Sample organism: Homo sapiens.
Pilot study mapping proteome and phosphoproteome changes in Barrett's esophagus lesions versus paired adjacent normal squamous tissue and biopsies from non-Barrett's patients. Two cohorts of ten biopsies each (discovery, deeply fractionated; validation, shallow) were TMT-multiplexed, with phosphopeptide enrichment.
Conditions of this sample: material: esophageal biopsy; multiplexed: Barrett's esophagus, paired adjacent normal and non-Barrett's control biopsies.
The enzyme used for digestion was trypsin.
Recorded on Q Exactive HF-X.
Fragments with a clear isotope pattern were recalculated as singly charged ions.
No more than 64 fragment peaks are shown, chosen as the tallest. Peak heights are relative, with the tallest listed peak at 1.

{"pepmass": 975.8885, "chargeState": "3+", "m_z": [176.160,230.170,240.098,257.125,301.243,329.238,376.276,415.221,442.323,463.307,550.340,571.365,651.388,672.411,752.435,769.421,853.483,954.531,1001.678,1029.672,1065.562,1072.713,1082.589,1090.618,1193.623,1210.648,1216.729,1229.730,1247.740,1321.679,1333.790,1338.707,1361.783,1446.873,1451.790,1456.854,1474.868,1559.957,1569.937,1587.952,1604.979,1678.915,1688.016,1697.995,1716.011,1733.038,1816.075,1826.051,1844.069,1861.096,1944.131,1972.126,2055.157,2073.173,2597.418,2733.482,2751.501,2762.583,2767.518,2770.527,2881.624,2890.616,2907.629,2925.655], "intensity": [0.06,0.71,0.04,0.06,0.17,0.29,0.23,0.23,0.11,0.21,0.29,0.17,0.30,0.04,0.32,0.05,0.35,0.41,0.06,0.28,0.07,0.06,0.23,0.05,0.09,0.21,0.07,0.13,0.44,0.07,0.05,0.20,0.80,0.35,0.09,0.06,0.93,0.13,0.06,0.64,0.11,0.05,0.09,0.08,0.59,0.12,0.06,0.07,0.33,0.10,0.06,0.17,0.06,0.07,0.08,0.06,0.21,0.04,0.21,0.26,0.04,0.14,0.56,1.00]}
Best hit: [TMT6plex]-VLETK[TMT6plex]W[Dioxidation]NLLQQQTTTTSSK[TMT6plex]
Estimated confidence: 0.90
Mods: a TMT 6/10/11-plex tag on the N-terminus, a TMT 6/10/11-plex tag on K5, dioxidation on W6 and a TMT 6/10/11-plex tag on K19 | Chemical formula: C120[13C]12H220N29[15N]3O41 | Theoretical neutral mass: 2924.6427 Da | Precursor error: +0.3 ppm | Explained intensity: 82% | Cleavages seen: 18 of 18 | Protein match: Keratin, type II cytoskeletal 4 (KRT4, P19013) | Location: 164-182 | Protein's organism: Homo sapiens | Measured neutral mass: 2924.644 Da | Residues whose order the peaks leave open: none
Assignments: whole tag 230.170, QQ internal 257.125, a1 301.243, b1 329.238, y1 376.276, b2 442.323, y2 463.307, y3 550.340, b3 571.365, y4 651.388, b4 672.411, y5 752.435, y6 853.483, y7 954.531, a5 1001.678, b5 1029.672, y8-NH3 1065.562, y8 1082.589, y9-NH3 1193.623, y9 1210.648, b6-H2O 1229.730, b6 1247.740, y10-NH3 1321.679, a7 1333.790, y10 1338.707, b7 1361.783, a8 1446.873, y11 1451.790, b8-H2O 1456.854, b8 1474.868, a9 1559.957, b9-H2O 1569.937, b9 1587.952, y13 1678.915, a10 1688.016, b10-H2O 1697.995, b10 1716.011, a11 1816.075, b11-H2O 1826.051, b11 1844.069, a12 1944.131, b12 1972.126, b13-H2O 2055.157, b13 2073.173, y18 2597.418, precursor 2925.655